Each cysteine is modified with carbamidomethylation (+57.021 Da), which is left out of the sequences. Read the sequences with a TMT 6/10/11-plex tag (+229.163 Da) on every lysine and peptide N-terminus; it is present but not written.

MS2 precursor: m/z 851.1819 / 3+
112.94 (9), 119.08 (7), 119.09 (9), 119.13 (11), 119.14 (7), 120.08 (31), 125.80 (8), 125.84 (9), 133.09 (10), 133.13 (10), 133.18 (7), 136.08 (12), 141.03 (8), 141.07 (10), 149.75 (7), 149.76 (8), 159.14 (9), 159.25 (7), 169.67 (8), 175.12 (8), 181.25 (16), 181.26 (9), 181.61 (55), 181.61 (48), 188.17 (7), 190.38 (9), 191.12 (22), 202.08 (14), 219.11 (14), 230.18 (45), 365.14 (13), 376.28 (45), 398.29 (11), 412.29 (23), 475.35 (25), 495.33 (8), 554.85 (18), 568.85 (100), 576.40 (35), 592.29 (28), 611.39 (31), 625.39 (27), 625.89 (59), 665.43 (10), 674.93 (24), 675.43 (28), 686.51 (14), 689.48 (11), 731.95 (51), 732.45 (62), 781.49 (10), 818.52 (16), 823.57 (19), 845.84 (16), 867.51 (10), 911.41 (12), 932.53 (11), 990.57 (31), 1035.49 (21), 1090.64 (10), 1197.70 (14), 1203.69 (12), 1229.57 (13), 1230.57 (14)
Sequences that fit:
1) VKHPSEIVNVGDEITVK - 99%
Modifications: only the fixed ones; Formula: C106[13C]12H198N25[15N]3O33; Theoretical neutral mass: 2550.4990 Da; Intensity explained: 44%; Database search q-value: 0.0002; Protein match: Small ribosomal subunit protein bS1 (rpsA, P0AG69); Protein positions: 228-244; Protein's organism: Escherichia coli
Fragment assignments: 568.85: b6(2+); 732.45: b9(2+)+i; 731.95: b9(2+); 376.28: y1; 576.40: y3; 990.57: y7; 675.43: b8(2+)+i; 625.39: b7(2+); 475.35: y2; 674.93: b8(2+); 412.29: b3(2+); 823.57: b3; 818.52: y5; 686.51: b2; 1203.69: y9; 689.48: y4; 781.49: b10(2+); 867.51: b12(2+); 495.33: b5-H2O(2+)

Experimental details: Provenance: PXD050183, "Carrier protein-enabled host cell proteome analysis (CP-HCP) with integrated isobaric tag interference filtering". Sample organism: Escherichia coli. Sample conditions: strain: DH5-alpha; material: cell lysate digest; medium: LB broth. Cleavage enzyme: trypsin. Spectra from Orbitrap Fusion, fragmentation method HCD.